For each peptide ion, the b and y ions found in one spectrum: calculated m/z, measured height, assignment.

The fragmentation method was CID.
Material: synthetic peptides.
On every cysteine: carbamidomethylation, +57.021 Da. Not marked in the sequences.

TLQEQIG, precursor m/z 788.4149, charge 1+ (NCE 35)
Mz:343.198 | abundance:2 | ion:b3
Mz:446.225 | abundance:1 | ion:y4
Mz:472.240 | abundance:6 | ion:b4
Mz:574.283 | abundance:5 | ion:y5
Mz:600.299 | abundance:26 | ion:b5
Mz:713.383 | abundance:100 | ion:b6

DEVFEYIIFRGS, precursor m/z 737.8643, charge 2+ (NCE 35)
Mz:245.077 | abundance:4 | ion:b2
Mz:319.172 | abundance:5 | ion:y3
Mz:344.145 | abundance:4 | ion:b3
Mz:346.708 | abundance:4 | ion:y6^2
Mz:428.240 | abundance:1 | ion:y7^2
Mz:466.241 | abundance:14 | ion:y4
Mz:491.214 | abundance:3 | ion:b4
Mz:492.761 | abundance:2 | ion:y8^2
Mz:566.295 | abundance:3 | ion:y9^2
Mz:579.325 | abundance:14 | ion:y5
Mz:615.830 | abundance:5 | ion:y10^2
Mz:620.256 | abundance:6 | ion:b5
Mz:656.832 | abundance:100 | ion:b10^2
Mz:680.351 | abundance:7 | ion:y11^2
Mz:685.343 | abundance:15 | ion:b11^2
Mz:692.409 | abundance:11 | ion:y6
Mz:783.320 | abundance:6 | ion:b6
Mz:855.472 | abundance:9 | ion:y7
Mz:896.404 | abundance:14 | ion:b7
Mz:984.515 | abundance:10 | ion:y8
Mz:1009.488 | abundance:13 | ion:b8
Mz:1131.583 | abundance:5 | ion:y9
Mz:1156.556 | abundance:7 | ion:b9
Mz:1230.652 | abundance:3 | ion:y10
Mz:1312.657 | abundance:5 | ion:b10

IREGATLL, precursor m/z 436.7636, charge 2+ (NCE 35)
Mz:132.102 | abundance:14 | ion:y1
Mz:228.632 | abundance:1 | ion:b4^2
Mz:245.186 | abundance:17 | ion:y2
Mz:270.192 | abundance:14 | ion:b2
Mz:314.674 | abundance:5 | ion:b6^2
Mz:346.234 | abundance:8 | ion:y3
Mz:371.216 | abundance:61 | ion:b7^2
Mz:380.222 | abundance:1 | ion:y7^2
Mz:399.235 | abundance:2 | ion:b3
Mz:456.257 | abundance:1 | ion:b4
Mz:527.294 | abundance:13 | ion:b5
Mz:603.335 | abundance:10 | ion:y6
Mz:628.341 | abundance:50 | ion:b6
Mz:741.425 | abundance:100 | ion:b7
Mz:759.436 | abundance:3 | ion:y7

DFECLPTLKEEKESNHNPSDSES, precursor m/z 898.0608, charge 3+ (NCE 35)
Mz:263.103 | abundance:2 | ion:b2
Mz:392.145 | abundance:5 | ion:b3
Mz:437.151 | abundance:2 | ion:y4
Mz:524.183 | abundance:1 | ion:y5
Mz:552.176 | abundance:6 | ion:b4
Mz:552.773 | abundance:2 | ion:b9^2
Mz:621.236 | abundance:22 | ion:y6
Mz:665.260 | abundance:10 | ion:b5
Mz:730.300 | abundance:5 | ion:y13^2
Mz:735.279 | abundance:8 | ion:y7
Mz:745.863 | abundance:2 | ion:b12^2
Mz:762.313 | abundance:3 | ion:b6
Mz:794.822 | abundance:2 | ion:y14^2
Mz:810.385 | abundance:9 | ion:b13^2
Mz:853.901 | abundance:29 | ion:b14^2
Mz:858.869 | abundance:4 | ion:y15^2
Mz:863.360 | abundance:59 | ion:b7
Mz:872.338 | abundance:8 | ion:y8
Mz:910.922 | abundance:4 | ion:b15^2
Mz:915.411 | abundance:3 | ion:y16^2
Mz:965.935 | abundance:3 | ion:y17^2
Mz:976.444 | abundance:3 | ion:b8
Mz:979.452 | abundance:25 | ion:b16^2
Mz:986.381 | abundance:2 | ion:y9
Mz:1014.461 | abundance:100 | ion:y18^2
Mz:1036.473 | abundance:60 | ion:b17^2
Mz:1071.003 | abundance:25 | ion:y19^2
Mz:1073.413 | abundance:4 | ion:y10
Mz:1085.000 | abundance:2 | ion:b18^2
Mz:1128.516 | abundance:8 | ion:b19^2
Mz:1151.019 | abundance:34 | ion:y20^2
Mz:1186.029 | abundance:29 | ion:b20^2
Mz:1202.456 | abundance:3 | ion:y11
Mz:1215.540 | abundance:21 | ion:y21^2
Mz:1229.545 | abundance:8 | ion:b21^2
Mz:1233.582 | abundance:5 | ion:b10
Mz:1294.066 | abundance:3 | ion:b22^2
Mz:1330.551 | abundance:1 | ion:y12
Mz:1362.625 | abundance:3 | ion:b11

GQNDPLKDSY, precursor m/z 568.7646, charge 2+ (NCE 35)
Mz:182.081 | abundance:25 | ion:y1
Mz:186.087 | abundance:11 | ion:b2
Mz:269.113 | abundance:13 | ion:y2
Mz:300.130 | abundance:3 | ion:b3
Mz:377.198 | abundance:2 | ion:b7^2
Mz:384.140 | abundance:14 | ion:y3
Mz:415.157 | abundance:32 | ion:b4
Mz:434.712 | abundance:4 | ion:b8^2
Mz:476.225 | abundance:2 | ion:y8^2
Mz:478.228 | abundance:49 | ion:b9^2
Mz:512.235 | abundance:21 | ion:y4
Mz:540.254 | abundance:1 | ion:y9^2
Mz:625.319 | abundance:26 | ion:y5
Mz:722.372 | abundance:60 | ion:y6
Mz:753.389 | abundance:36 | ion:b7
Mz:837.399 | abundance:11 | ion:y7
Mz:868.416 | abundance:23 | ion:b8
Mz:951.442 | abundance:28 | ion:y8
Mz:955.448 | abundance:100 | ion:b9

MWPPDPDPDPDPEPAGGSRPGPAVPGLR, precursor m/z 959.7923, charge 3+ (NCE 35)
Mz:627.260 | abundance:8 | ion:b5
Mz:807.939 | abundance:100 | ion:y17^2
Mz:913.979 | abundance:67 | ion:y19^2
Mz:1020.019 | abundance:67 | ion:y21^2
Mz:1126.059 | abundance:92 | ion:y23^2
Mz:1232.099 | abundance:17 | ion:y25^2
Mz:1263.499 | abundance:8 | ion:b11
Mz:1280.625 | abundance:25 | ion:y26^2